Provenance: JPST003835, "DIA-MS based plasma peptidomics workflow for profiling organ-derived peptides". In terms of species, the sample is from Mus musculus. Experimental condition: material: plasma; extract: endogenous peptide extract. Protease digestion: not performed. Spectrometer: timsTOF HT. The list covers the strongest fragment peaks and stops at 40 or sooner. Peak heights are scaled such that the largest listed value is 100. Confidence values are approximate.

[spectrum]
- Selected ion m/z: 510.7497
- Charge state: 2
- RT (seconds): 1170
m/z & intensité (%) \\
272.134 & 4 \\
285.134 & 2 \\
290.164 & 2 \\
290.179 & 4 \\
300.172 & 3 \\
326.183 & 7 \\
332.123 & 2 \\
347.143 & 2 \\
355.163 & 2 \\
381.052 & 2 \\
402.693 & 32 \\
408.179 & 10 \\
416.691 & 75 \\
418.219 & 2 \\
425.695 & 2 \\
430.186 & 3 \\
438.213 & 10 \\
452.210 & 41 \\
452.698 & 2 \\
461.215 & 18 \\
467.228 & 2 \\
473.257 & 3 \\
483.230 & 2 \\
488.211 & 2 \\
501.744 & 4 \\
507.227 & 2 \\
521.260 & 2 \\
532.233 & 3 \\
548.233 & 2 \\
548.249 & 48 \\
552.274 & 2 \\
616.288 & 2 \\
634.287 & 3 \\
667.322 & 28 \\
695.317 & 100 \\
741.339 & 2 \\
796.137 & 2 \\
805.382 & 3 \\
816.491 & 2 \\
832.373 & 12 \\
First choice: RDFEFHAV
Posterior probability: 98%
Theoretical neutral mass: 1019.4825 Da
Mass error: +2.3 ppm
Share of listed intensity explained: 74%
Backbone bonds with an ion: 5 of 7
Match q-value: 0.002
Species: Mus musculus
Measured neutral mass: 1019.485 Da
Order not shown by the fragments: R1-D2, F3-E4
Fragment ions:
y3 326.183
y4 473.257
b2 272.134
b4 548.249
b5 695.317
b6 832.373
b6++ 416.691
b7++ 452.210
b6-NH3++ 408.179
a5 667.322
precursor-H2O++ 501.744
internal FH 285.134